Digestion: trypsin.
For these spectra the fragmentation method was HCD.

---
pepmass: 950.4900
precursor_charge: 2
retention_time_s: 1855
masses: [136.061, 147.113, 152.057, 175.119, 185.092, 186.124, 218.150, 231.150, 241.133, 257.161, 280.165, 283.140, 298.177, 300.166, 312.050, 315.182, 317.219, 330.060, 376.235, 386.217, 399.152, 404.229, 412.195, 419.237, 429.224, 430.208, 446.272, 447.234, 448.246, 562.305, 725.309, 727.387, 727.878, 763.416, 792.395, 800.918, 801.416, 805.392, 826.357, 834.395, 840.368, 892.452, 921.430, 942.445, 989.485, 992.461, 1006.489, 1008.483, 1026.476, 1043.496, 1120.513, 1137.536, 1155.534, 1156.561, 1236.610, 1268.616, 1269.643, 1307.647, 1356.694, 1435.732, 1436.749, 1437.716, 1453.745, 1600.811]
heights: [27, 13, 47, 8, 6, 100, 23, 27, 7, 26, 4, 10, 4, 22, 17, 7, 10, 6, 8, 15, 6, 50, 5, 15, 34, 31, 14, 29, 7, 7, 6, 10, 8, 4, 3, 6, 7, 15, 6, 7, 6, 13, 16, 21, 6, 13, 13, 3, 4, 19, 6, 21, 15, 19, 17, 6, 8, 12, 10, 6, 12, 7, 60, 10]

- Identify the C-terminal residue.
  Lysine, symbol K.

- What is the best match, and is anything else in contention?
  [+43.0058]-AGKFPSLLTHNENMVAK
Assignment confidence: 0.99

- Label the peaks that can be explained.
  y1 at 147.113, y2 at 218.150, internal PSL-H2O at 280.165, b3-NH3 at 283.140, internal PSL at 298.177, b3 at 300.166, y3 at 317.219, a4 at 419.237, b4-H2O at 429.224, b4-NH3 at 430.208, b4 at 447.234, y5 at 562.305, y13²⁺ at 727.387, b14²⁺ at 792.395, y14²⁺ at 800.918, y14²⁺ 13C at 801.416, y7 at 805.392, y8 at 942.445, y9-NH3 at 1026.476, y9 at 1043.496, y10 at 1156.561, y11 at 1269.643, y12 at 1356.694, y13-H2O at 1435.732, y13 at 1453.745, y14 at 1600.811

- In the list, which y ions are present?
  y1, y2, y3, y5, y7, y8, y9, y10, y11, y12, y13 and y14.